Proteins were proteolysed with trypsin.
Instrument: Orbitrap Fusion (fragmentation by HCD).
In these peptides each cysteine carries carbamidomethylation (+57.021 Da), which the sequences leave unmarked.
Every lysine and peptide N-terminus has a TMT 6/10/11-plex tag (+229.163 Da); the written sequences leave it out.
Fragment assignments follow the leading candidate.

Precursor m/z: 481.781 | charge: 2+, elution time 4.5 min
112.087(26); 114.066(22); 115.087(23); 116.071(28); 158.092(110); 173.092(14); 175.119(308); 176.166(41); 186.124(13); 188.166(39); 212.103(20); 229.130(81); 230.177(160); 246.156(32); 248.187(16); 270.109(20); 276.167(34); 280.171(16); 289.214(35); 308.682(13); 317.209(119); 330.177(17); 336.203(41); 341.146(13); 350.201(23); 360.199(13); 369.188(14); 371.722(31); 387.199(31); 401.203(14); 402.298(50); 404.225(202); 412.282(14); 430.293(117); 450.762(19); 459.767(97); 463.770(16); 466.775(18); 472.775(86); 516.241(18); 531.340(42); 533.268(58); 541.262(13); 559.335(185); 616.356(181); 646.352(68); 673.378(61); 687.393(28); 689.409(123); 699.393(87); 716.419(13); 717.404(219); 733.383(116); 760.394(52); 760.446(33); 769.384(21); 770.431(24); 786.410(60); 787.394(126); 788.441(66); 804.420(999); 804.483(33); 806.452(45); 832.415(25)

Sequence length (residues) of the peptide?
Peptide length = 7 residues.

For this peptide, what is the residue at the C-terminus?
Arginine (R)

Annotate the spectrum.
mz,ion
175.119,y1 +R
246.156,y2 +A
404.225,y4 +GT
533.268,y5 +E
646.352,y6 +I
430.293,b2 +SI
559.335,b3 +E
616.356,b4 +G
717.404,b5 +T
788.441,b6 +A
158.092,y1-NH3
229.130,y2-NH3
330.177,y3-NH3
387.199,y4-NH3
516.241,y5-NH3
412.282,b2-H2O
699.393,b5-H2O
770.431,b6-H2O
402.298,a2
531.340,a3
689.409,a5
760.446,a6
472.775,parent-H2O²⁺
173.092,int TA
401.203,int IEGT
112.087,immonium R-NH3

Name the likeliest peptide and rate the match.
1. SIEGTAR 0.95

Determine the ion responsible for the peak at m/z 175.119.
Assignment for m/z 175.119: y1, i.e. the last residue (R), charge 1+.

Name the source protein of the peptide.
Large ribosomal subunit protein uL11 (rplK, P0A7J9), residues 128 to 134.